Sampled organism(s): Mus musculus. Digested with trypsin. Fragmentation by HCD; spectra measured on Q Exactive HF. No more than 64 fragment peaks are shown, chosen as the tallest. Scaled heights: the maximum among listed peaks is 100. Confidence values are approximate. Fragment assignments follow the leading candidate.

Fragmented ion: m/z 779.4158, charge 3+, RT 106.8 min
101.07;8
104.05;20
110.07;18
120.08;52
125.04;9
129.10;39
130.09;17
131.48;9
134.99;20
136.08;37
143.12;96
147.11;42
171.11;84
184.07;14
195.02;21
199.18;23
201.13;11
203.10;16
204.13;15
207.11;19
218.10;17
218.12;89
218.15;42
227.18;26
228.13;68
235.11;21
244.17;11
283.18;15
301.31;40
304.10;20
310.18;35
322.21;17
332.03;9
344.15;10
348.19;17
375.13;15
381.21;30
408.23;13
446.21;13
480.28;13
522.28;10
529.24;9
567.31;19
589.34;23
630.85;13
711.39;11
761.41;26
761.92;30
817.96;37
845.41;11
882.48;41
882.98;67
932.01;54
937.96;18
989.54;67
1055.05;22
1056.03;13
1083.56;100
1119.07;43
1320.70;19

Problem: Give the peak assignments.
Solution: 104.05 [immonium M] | 129.10 [y1-18] | 130.09 [y1-17] | 136.08 [immonium Y] | 143.12 [a2] | 147.11 [y1] | 171.11 [b2] | 199.18 [internal LL-28] | 201.13 [internal TV] | 207.11 [internal AY-28] | 227.18 [internal LL] | 228.13 [b3] | 235.11 [internal AY] | 304.10 [internal GMD] | 310.18 [y2] | 344.15 [internal DVE] | 375.13 [internal AGMD] | 381.21 [y3] | 480.28 [y4] | 567.31 [y5] | 761.41 [y13^2+] | 761.92 [y13^2+ iso1] | 817.96 [y14^2+] | 882.48 [y15^2+] | 882.98 [y15^2+ iso1] | 932.01 [y16^2+] | 989.54 [y17^2+] | 1055.05 [y18^2+] | 1083.56 [y19^2+] | 1119.07 [y20^2+]

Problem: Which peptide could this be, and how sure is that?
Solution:
  VAGMDVELTVEERNLLSVAYK, probability 0.90